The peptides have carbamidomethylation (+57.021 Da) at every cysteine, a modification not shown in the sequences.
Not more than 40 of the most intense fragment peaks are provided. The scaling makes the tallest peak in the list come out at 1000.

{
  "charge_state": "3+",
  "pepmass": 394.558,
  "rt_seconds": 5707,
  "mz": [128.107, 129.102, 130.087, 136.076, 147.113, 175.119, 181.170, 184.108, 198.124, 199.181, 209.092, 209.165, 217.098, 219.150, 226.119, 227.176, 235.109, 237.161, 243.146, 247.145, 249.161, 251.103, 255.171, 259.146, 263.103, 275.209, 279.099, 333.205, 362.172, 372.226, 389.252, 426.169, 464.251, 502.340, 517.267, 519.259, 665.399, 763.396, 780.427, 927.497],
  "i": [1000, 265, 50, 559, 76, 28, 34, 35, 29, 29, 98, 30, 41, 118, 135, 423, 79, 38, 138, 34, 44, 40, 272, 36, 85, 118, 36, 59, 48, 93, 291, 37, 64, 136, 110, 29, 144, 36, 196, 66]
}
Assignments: y1 at 147.113, y2 at 275.209, y3 at 389.252, y4 at 502.340, y5 at 665.399, y5^2+ at 333.205, y6 at 780.427, y7 at 927.497, y7^2+ at 464.251, b2 at 255.171, b4 at 517.267, y1-18 at 129.102, y1-17 at 130.087, y3-17 at 372.226, y6-17 at 763.396, b2-18 at 237.161, a1 at 128.107, a2 at 227.176, internal VF-28 at 219.150, internal FD-28 at 235.109, internal NK at 243.146, internal VF at 247.145, internal DY-28 at 251.103, internal FD at 263.103, internal DY at 279.099, internal VFD at 362.172, internal FDY at 426.169, Imm-Y at 136.076
Proposed peptide: [+42.0106]-LVFDYINKK
Estimated confidence: medium, 80%
Neutral mass: 1180.652 Da

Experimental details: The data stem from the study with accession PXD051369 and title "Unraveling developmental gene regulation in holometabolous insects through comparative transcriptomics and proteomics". The sample is from Bombyx mori. Recorded for this sample: material: whole animal; time: pupa, day 3 post-pupation; stage: pupa. The proteins had been digested by trypsin. Peptides were fragmented with HCD and the spectra were recorded on Orbitrap Exploris 480.